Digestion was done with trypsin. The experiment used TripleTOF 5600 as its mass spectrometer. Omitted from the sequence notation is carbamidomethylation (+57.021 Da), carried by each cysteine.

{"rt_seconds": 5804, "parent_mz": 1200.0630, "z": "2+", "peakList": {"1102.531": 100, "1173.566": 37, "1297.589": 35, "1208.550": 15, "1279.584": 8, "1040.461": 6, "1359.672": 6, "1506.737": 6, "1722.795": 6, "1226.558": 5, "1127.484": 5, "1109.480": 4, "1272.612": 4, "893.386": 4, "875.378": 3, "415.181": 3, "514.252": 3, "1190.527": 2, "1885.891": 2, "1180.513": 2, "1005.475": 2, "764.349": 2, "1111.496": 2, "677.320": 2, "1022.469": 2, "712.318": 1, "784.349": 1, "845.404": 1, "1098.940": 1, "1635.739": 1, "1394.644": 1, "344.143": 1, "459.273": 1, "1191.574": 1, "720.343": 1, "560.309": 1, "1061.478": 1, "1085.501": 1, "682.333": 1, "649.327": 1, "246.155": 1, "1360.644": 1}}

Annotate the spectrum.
{"246.16": "y2 +AR", "459.27": "y4 +NV", "560.31": "y5 +T", "720.34": "y6 +C", "1005.48": "y9 +PST", "1102.53": "y10 +P", "1173.57": "y11 +A", "1272.61": "y12 +V", "1359.67": "y13 +S", "1506.74": "y14 +F", "1722.80": "y16 +SE", "1885.89": "y17 +Y", "344.14": "b3 +DDL", "415.18": "b4 +A", "514.25": "b5 +V", "677.32": "b6 +Y", "764.35": "b7 +S", "893.39": "b8 +E", "1040.46": "b9 +F", "1127.48": "b10 +S", "1226.56": "b11 +V", "1297.59": "b12 +A", "1394.64": "b13 +P", "1085.50": "y10-NH3", "875.38": "b8-H2O", "1109.48": "b10-H2O", "1208.55": "b11-H2O", "1279.58": "b12-H2O"}

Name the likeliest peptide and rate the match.
- DDLAVYSEFSVAPPSTCTNVAR	near certain

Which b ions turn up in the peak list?
b3, b4, b5, b6, b7, b8, b9, b10, b11, b12 and b13.

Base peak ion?
Ion: y10. m/z: 1102.531. Corresponds to the last 10 residues (PPSTCTNVAR), charge 1+.

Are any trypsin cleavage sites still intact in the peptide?
No, none.